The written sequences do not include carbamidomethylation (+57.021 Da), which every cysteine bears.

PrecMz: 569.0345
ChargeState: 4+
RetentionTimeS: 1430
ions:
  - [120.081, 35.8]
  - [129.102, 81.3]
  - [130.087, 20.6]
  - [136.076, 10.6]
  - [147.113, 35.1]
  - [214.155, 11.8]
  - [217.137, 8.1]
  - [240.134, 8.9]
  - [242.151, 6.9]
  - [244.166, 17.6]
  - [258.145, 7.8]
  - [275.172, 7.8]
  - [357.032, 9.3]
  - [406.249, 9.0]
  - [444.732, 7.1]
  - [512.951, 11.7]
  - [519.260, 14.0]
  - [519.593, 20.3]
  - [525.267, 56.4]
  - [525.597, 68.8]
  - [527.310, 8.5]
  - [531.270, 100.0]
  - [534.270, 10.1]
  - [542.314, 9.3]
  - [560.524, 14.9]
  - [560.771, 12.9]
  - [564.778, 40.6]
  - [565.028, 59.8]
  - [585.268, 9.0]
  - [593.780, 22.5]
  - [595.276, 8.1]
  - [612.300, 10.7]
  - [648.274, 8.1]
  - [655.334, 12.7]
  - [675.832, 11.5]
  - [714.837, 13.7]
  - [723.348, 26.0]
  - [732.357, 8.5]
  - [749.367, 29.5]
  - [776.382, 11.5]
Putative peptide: KEKDFQGMLEYKKEDEQK (confidence 90%)
Mass error: +1.9 ppm
Cleavages seen: 8 of 17
From protein: Unconventional myosin-Va (MYO5A, Q9Y4I1)
Residues: 1469-1486
Protein's organism: Homo sapiens
Residues the ladder does not order: K1-E2, K3-Q6, G7-M8, L9-E10, Y11-K12, E14-E16
What each peak is: y1 147.11, y2 275.17, y5 648.27, y8(2+) 534.27, y10(2+) 655.33, b2 258.15, b6 776.38, b12(2+) 749.37, y1-H2O 129.10, y1-NH3 130.09, y8-H2O(2+) 525.27, b2-H2O 240.13, b10-NH3(2+) 595.28, prec-NH3(4+) 564.78, imm F 120.08, imm Y 136.08, prec-NH3(4+) iso1 565.03

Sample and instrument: Species: Homo sapiens. Experimental condition: strain: HUVEC; material: endothelial cell lysate immunoprecipitate; method: nanoLC-MS/MS Q Exactive, label-free DDA. Protease: trypsin. Fragmentation | HCD.